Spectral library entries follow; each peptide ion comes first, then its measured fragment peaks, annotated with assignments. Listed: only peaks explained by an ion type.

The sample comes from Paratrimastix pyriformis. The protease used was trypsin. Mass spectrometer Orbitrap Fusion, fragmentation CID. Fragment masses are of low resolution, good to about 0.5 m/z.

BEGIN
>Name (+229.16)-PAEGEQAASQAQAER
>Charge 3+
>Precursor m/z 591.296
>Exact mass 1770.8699
|m/z|Intensity|Annotation|
|:---|:---|:---|
|175.18|0.112|y1|
|304.22|0.111|y2|
|375.33|0.280|y3|
|398.27|0.103|b2|
|421.38|0.503|b6^2+|
|456.84|1.000|b7^2+|
|483.29|0.104|b8-H2O^2+|
|492.35|0.795|b8^2+|
|503.27|0.339|y4|
|527.31|0.269|b3|
|535.84|0.298|b9^2+|
|574.33|0.752|y5|
|584.26|0.200|b4|
|635.38|0.819|b11^2+|
|702.27|0.216|y6|
|734.84|0.426|b13^2+|
|789.33|0.423|y7|
|799.43|0.233|b14^2+|
|860.39|0.174|y8|
|983.51|0.156|b8|
END
Posterior probability: 0.99

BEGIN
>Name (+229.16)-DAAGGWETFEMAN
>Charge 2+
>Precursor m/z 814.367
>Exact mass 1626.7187
|m/z|Intensity|Annotation|
|:---|:---|:---|
|335.23|0.290|y3|
|464.17|0.408|y4|
|487.21|0.302|b3|
|611.30|0.230|y5|
|787.46|0.767|b6|
|841.30|0.372|y7|
|916.56|0.721|b7|
|1017.56|0.471|b8|
|1141.53|0.268|y10|
|1164.64|1.000|b9|
|1293.70|0.866|b10|
|1424.68|0.522|b11|
END
Posterior probability: 0.99

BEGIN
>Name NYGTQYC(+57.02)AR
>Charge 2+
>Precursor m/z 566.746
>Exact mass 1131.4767
|m/z|Intensity|Annotation|
|:---|:---|:---|
|175.27|0.020|y1|
|246.25|0.026|y2|
|250.22|0.301|a2|
|261.19|0.027|b2-NH3|
|278.13|0.260|b2|
|335.17|0.062|b3|
|406.23|0.087|y3|
|418.22|0.019|b4-H2O|
|419.19|0.043|b4-NH3|
|436.15|0.067|b4|
|500.70|0.055|y8-H2O^2+|
|509.78|0.132|y8^2+|
|547.29|0.040|b5-NH3|
|557.83|1.000|precursor-H2O^2+|
|697.31|0.162|y5|
|710.20|0.023|b6-NH3|
|798.32|0.103|y6|
|855.59|0.852|y7|
|870.39|0.015|b7-NH3|
|958.49|0.021|b8|
END
Posterior probability: 0.99

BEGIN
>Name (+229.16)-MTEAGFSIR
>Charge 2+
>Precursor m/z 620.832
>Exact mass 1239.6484
|m/z|Intensity|Annotation|
|:---|:---|:---|
|333.27|0.131|a1|
|361.25|0.347|b1|
|462.38|0.168|b2|
|563.26|0.188|a3|
|579.18|0.186|y5|
|591.26|0.866|b3|
|611.87|0.931|precursor-H2O^2+|
|650.34|1.000|y6|
|662.37|0.374|b4|
|719.31|0.537|b5|
|779.51|0.199|y7|
|866.42|0.502|b6|
|867.41|0.125|b6 isotope|
|880.54|0.716|y8|
|935.49|0.313|b7-H2O|
|953.56|0.669|b7|
|1066.65|0.312|b8|
END
Posterior probability: 0.99